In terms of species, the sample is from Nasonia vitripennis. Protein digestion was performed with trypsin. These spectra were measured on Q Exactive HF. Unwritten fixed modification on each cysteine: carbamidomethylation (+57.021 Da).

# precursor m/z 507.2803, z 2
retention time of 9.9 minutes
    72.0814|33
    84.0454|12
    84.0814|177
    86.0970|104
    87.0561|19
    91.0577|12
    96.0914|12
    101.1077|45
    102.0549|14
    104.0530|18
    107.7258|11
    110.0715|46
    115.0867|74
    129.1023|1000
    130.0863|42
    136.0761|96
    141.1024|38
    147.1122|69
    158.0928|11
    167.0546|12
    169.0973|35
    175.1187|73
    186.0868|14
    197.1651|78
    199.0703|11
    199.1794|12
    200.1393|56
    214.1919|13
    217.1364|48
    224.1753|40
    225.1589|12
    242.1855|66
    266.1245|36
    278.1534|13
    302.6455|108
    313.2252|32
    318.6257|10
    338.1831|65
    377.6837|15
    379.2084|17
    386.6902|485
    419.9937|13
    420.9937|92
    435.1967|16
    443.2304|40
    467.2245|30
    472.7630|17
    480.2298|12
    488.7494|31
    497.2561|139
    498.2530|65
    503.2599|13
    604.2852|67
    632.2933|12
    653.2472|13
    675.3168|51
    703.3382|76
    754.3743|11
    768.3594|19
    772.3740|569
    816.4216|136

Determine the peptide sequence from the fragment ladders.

The precursor sits at m/z 507.2803 with charge 2+, so the neutral mass is 1012.546 Da.

y series | from C-terminus | start H2O + H+ (19.018):
y1 175.1187: +156.1009 = R
y2 338.1831: +163.0644 = Y
y3 467.2245: +129.0414 = E
y4 604.2852: +137.0607 = H
y5 675.3168: +71.0316 = A
y6 772.3740: +97.0572 = P
Delta mass, final y ion to intact peptide (MH+): 241.18 = possibly K + L/I (order not shown)

What the steps support is <241.18>PAHEYR; they leave the rest open.

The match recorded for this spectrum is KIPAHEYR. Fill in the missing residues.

- KI: calculated 241.179, observed 241.18
Calculated mass 1012.545 Da; observed 1012.546 Da.

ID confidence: confident, 99%
Peak identities: 84.05: Imm-E-H2O | 84.08: Imm-K-NH3 | 86.10: Imm-L/I | 101.11: a_1 | 102.05: Imm-E | 110.07: Imm-H | 136.08: Imm-Y | 141.10: internal PA-CO | 158.09: y_1-NH3 | 169.10: internal PA | 175.12: y_1 | 214.19: a_2 | 224.18: b_2-H2O | 225.16: b_2-NH3 | 242.19: b_2 | 302.65: y_4++ | 338.18: y_2 | 377.68: y_6-H2O++ | 386.69: y_6++ | 435.20: internal PAHE | 443.23: y_7++ | 467.22: y_3 | 604.29: y_4 | 675.32: y_5 | 772.37: y_6